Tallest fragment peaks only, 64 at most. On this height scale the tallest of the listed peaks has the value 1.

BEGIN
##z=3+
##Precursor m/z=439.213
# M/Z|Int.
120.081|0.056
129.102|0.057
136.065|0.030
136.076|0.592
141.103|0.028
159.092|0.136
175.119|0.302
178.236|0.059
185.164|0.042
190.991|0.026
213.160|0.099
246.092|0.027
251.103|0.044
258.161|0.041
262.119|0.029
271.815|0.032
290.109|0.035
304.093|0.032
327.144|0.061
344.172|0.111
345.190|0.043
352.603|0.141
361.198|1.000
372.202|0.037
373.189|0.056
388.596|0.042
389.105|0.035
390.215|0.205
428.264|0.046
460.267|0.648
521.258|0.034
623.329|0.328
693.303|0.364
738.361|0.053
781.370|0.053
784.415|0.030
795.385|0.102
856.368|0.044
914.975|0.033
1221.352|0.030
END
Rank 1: KFNMGDYVWR (prob. 99%)
Theoretical neutral mass: 1314.6179 Da | Explained intensity: 81% | Cleavages seen: 7 of 9 | Taxon: Trichoplusia ni
Peak identities: 175.119 -> y1, 361.198 -> y2, 460.267 -> y3, 623.329 -> y4, 738.361 -> y5, 795.385 -> y6, 390.215 -> b3, 521.258 -> b4, 693.303 -> b6, 856.368 -> b7, 344.172 -> y2-17, 258.161 -> b2-18, 372.202 -> b3-18, 373.189 -> b3-17, 246.092 -> int. NM, 262.119 -> int. FN, 120.081 -> immonium F, 136.076 -> immonium Y, 159.092 -> immonium W

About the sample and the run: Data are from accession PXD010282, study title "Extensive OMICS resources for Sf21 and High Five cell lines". The study's record names Spodoptera frugiperda and Trichoplusia ni. The protease used was trypsin. Fragment m/z values are singly charged equivalents where a charge could be assigned, and as recorded otherwise.